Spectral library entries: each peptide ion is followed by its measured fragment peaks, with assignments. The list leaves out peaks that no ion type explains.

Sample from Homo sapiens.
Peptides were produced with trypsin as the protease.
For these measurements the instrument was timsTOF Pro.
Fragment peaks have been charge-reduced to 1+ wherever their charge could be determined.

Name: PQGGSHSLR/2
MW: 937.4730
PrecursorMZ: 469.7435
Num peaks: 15
283.140 4 b3
348.179 6 y7-H2O²⁺
375.234 8 y3
412.706 25 y8-NH3²⁺
421.222 6 y8²⁺
461.227 9 precursor-NH3²⁺
512.289 7 y4
599.327 10 y5
656.338 6 y6
696.346 9 y7-NH3
713.370 100 y7
823.421 5 y8-H2O
824.408 8 y8-NH3
841.434 42 y8
938.481 35 precursor
ID confidence: 99%

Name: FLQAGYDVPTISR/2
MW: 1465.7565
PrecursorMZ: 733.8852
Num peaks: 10
389.216 34 b3
556.307 8 y5-NH3
573.335 100 y5
672.408 55 y6
787.442 51 y7
950.497 10 y8
1007.518 44 y9
1078.562 16 y10
1188.602 40 b11-NH3
1206.619 27 y11
ID confidence: 99%